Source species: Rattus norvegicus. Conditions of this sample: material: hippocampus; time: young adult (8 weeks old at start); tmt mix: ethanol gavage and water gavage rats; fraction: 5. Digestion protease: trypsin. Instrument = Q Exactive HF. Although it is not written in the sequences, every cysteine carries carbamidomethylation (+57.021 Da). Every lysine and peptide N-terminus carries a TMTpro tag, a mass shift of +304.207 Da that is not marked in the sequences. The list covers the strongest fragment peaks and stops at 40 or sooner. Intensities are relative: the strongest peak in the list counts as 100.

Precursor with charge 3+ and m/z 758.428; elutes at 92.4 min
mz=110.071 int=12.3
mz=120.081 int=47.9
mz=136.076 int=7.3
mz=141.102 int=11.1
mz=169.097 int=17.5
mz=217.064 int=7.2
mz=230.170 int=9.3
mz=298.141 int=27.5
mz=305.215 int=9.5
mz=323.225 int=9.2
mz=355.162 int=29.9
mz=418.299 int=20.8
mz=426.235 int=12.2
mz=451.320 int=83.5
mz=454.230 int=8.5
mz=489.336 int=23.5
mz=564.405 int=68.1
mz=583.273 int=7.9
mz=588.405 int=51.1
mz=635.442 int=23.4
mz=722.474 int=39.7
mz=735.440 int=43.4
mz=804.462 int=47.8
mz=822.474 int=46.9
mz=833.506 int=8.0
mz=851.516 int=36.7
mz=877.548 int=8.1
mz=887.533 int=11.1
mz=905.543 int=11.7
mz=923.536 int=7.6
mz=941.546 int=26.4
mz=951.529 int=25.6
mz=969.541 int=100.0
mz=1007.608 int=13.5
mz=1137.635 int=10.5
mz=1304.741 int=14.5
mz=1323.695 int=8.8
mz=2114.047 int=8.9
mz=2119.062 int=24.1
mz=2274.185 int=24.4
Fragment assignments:
- b6, 969.541
- y1, 451.320
- y2, 564.405
- b3, 588.405
- imm(F), 120.081
- b5-18, 804.462
- b5, 822.474
- b4, 735.440
- y4, 722.474
- y5, 851.516
- internal PAEG, 355.162
- internal PAE, 298.141
- a6, 941.546
- b6-18, 951.529
- b2, 489.336
- y3, 635.442
- b1, 418.299
- internal PA, 169.097
- y10, 1304.741
- y7, 1007.608
- b6-64, 905.543
- internal PA-28, 141.102
- b8, 1137.635
- whole tag, 305.215
- b10, 1323.695
- internal PAEGV, 454.230
- y5-18, 833.506
- internal PAEGVE, 583.273
Top hit: IAVM[Oxidation]SFPAEGVESAIK
Match probability: 99%
Competing matches: -
PTMs: oxidation on M4; Elemental formula: C90[13C]14H171N19[15N]4O30S; Share of listed intensity explained: 86%; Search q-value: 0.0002; Organism: Rattus norvegicus; Neutral mass: 2272.262 Da; Residues the ladder does not order: P7-A8